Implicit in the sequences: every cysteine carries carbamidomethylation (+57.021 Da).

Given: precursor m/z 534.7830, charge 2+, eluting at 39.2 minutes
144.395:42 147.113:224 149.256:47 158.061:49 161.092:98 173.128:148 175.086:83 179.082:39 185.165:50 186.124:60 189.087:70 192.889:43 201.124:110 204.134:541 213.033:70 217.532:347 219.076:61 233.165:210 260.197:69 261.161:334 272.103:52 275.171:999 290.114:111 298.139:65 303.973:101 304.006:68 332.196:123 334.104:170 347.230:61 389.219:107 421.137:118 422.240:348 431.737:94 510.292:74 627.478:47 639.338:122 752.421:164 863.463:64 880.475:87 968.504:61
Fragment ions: 147.113: y1 +K; 260.197: y2 +L; 347.230: y3 +S; 510.292: y4 +Y; 639.338: y5 +E; 752.421: y6 +I; 880.475: y7 +Q; 189.087: b2 +TS; 863.463: y7-NH3; 431.737: y7-H2O²⁺; 161.092: a2
Peptide call: TSQIEYSLK (very strong)
Molecular formula: C47H77N11O17
Error: +1.5 ppm
Backbone bonds with an ion: 7 of 8
Protein: ELMO domain-containing protein 2 isoform X1 (elmod2, A0A8M3AT43)
Location: 75-83
Species: Danio rerio
Neutral mass: 1067.551 Da

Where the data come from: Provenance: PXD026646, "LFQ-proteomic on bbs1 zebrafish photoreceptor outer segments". Organism: Danio rerio. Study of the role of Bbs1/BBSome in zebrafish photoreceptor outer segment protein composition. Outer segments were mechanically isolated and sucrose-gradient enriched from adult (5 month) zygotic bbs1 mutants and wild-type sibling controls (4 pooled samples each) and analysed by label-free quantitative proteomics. Experimental condition: material: photoreceptor outer segments (retina); genotype: bbs1 knockout; time: adult, 5 months; extract: sucrose gradient enriched outer segments. Enzymatic digestion was performed using trypsin. Acquisition: HCD on Q Exactive HF.